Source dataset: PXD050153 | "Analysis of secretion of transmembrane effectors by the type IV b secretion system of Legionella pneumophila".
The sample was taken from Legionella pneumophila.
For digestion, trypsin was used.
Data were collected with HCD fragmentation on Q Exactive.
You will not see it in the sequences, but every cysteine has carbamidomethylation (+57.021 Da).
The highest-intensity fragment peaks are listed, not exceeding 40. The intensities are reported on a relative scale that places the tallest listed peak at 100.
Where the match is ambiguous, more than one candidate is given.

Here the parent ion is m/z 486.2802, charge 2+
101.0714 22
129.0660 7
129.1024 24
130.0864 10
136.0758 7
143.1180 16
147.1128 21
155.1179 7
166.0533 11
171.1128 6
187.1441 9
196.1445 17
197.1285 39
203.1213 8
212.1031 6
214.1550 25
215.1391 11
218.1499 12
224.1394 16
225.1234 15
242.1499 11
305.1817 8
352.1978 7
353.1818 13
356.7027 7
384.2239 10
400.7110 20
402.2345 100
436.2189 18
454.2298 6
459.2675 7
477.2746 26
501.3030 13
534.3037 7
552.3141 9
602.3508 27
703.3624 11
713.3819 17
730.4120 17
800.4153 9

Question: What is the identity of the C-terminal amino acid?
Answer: Lysine, written K.

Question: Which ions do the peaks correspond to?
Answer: y1 147.11 | y2 218.15 | y3 305.18 | y4 402.23 | y5 501.30 | y6 602.35 | y7 730.41 | b2 242.15 | y1-H2O 129.10 | y1-NH3 130.09 | y4-H2O 384.22 | y7-NH3 713.38 | y7-H2O++ 356.70 | b2-H2O 224.14 | b2-NH3 225.12 | b3-H2O 352.20 | b3-NH3 353.18 | b4-NH3 454.23 | b5-H2O 552.31 | a1 101.07 | a2 214.16 | precursor-H2O++ 477.27 | internal VP 197.13

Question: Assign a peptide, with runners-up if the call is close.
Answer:
- QLQTVPSAK, probability 0.99

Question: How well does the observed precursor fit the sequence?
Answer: Computed m/z 486.2796, giving +1.1 ppm error.

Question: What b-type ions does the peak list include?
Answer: b2.

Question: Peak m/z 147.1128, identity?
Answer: m/z 147.1128 is y1: the last residue (K), charge 1+.